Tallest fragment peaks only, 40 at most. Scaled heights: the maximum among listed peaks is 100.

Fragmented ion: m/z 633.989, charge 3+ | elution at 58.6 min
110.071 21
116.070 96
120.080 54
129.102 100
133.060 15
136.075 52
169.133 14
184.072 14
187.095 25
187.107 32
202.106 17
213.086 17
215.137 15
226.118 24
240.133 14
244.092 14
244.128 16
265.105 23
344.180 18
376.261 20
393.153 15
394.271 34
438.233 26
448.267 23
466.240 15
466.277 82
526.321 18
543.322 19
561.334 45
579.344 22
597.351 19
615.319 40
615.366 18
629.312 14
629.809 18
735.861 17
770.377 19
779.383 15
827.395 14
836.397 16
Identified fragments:
116.070 → y(1)
136.075 → imm. Y
110.071 → imm. H
770.377 → b(13)-H2O 2+
629.809 → b(10) 2+ isotope
735.861 → b(12) 2+
836.397 → b(14) 2+
779.383 → b(13) 2+
240.133 → b(2)-H2O
827.395 → b(14)-H2O 2+
629.312 → b(10) 2+
Candidates, best first:
#1 EKHQLYIDETVNSNIP | strong, 90%
PTMs: none
Theoretical neutral mass: 1898.9374 Da
Cleavages seen: 5 of 15
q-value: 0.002
Taxon: Homo sapiens
Precursor neutral mass: 1898.945 Da
Order not fixed by the main ion series: E1-T10, V11-N12

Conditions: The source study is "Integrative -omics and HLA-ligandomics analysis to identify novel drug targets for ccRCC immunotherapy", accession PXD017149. The specimen is from Homo sapiens. HLA class I (W6/32) and class II (Tü39, L243) peptide complexes immunoaffinity purified from tissue; peptides analysed by reversed-phase nanoLC-MS/MS on LTQ Orbitrap, five technical replicates per sample; Proteome Discoverer search, unspecific cleavage, 5% FDR. Sample conditions: material: tumor tissue; clinical group: clear cell renal cell carcinoma; extract: HLA class II peptides (Tü39 and L243 immunoprecipitation). The analysis was done without digesting the sample with a protease. Run on LTQ Orbitrap, fragmented with HCD.